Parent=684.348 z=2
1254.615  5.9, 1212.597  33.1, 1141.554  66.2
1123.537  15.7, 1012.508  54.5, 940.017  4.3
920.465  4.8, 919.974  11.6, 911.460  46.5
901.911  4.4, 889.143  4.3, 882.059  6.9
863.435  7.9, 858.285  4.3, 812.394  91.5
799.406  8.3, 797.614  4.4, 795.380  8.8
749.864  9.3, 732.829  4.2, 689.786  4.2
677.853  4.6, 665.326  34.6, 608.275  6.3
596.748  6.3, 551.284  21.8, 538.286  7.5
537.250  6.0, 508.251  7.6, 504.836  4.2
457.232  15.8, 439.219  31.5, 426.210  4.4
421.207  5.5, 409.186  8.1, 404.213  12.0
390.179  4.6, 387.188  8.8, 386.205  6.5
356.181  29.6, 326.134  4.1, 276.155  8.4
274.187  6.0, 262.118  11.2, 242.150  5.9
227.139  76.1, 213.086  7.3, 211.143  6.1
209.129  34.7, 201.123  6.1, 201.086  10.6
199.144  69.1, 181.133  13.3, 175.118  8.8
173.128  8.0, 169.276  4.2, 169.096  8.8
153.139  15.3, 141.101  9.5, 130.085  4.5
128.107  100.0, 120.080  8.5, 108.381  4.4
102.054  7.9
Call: [Acetyl]-LAETVFNFQEK
How sure: secure
Not ruled out: none close
Monoisotopic mass: 1366.6769 Da
Intensity explained: 79%
Residues whose order the peaks leave open: E10-K11
Interpreted peaks: 102.054 (Imm-E) | 120.080 (Imm-F) | 128.107 (a(1)) | 130.085 (y(1)-NH3) | 173.128 (TV-CO internal) | 199.144 (a(2)) | 201.086 (AE internal) | 201.123 (TV internal) | 209.129 (b(2)-H2O) | 227.139 (b(2)) | 262.118 (FN internal) | 276.155 (y(2)) | 356.181 (b(3)) | 386.205 (y(3)-H2O) | 387.188 (y(3)-NH3) | 390.179 (NFQ internal) | 404.213 (y(3)) | 409.186 (FNF internal) | 439.219 (b(4)-H2O) | 457.232 (b(4)) | 538.286 (b(5)-H2O) | 551.284 (y(4)) | 665.326 (y(5)) | 799.406 (b(7)-H2O) | 812.394 (y(6)) | 911.460 (y(7)) | 1012.508 (y(8)) | 1123.537 (y(9)-H2O) | 1141.554 (y(9)) | 1212.597 (y(10))

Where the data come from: The sample was obtained from Homo sapiens. The peptides come from proteins digested with trypsin. For these spectra the fragmentation method was HCD.